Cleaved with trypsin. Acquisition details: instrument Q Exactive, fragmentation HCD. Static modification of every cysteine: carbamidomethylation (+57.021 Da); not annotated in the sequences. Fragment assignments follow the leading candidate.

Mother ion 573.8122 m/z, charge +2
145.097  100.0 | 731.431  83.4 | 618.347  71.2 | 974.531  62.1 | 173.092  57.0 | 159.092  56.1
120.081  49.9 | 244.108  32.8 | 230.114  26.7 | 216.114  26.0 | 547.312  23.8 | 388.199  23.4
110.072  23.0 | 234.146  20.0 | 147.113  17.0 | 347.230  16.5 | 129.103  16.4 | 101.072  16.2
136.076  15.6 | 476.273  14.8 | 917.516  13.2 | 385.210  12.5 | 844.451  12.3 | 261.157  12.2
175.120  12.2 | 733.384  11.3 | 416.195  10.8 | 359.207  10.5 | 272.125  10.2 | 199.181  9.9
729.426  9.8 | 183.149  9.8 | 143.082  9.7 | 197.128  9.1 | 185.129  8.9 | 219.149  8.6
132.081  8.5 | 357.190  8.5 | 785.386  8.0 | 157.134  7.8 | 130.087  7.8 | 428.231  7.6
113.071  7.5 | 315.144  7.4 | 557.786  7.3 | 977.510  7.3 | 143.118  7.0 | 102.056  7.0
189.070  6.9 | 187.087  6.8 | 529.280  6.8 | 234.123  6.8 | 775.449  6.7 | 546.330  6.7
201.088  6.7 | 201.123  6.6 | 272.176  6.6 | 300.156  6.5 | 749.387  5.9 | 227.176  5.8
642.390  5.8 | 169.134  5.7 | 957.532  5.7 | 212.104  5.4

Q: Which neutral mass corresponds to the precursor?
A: By the relation M = (m/z − 1.00728) × 2, M is 1145.610 Da.

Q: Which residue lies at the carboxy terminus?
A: Lysine [K].

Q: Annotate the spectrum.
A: y1 +K 147.11, y2 +S 234.15, y3 +L 347.23, y4 +E 476.27, y5 +A 547.31, y6 +A 618.35, y7 +L 731.43, y8 +W 917.52, y9 +G 974.53, b2 +TA 173.09, b3 +G 230.11, b4 +W 416.20, b5 +L 529.28, y1-H2O 129.10, y1-NH3 130.09, b3-H2O 212.10, a2 145.10, a4 388.20, int(AA) 143.08, int(LA-CO) 157.13, int(LA) 185.13, int(AE) 201.09, int(LS) 201.12, int(GW-CO) 216.11, int(GW) 244.11, int(AAE) 272.13, int(AGW) 315.14, int(GWL) 357.19, int(LAAE) 385.21, int(AGWL) 428.23, immonium E 102.06, immonium W 159.09

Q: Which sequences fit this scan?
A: TAGWLAAELSK
Chance of being right: 99%

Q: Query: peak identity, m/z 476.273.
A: You are looking at y4 at m/z 476.273, which corresponds to the last 4 residues (ELSK), charge 1+.

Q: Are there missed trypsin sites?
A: No.

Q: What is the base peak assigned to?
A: m/z 145.097 is a2: the first 2 residues (TA), charge 1+, minus CO.

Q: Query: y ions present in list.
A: y1, y2, y3, y4, y5, y6, y7, y8 and y9.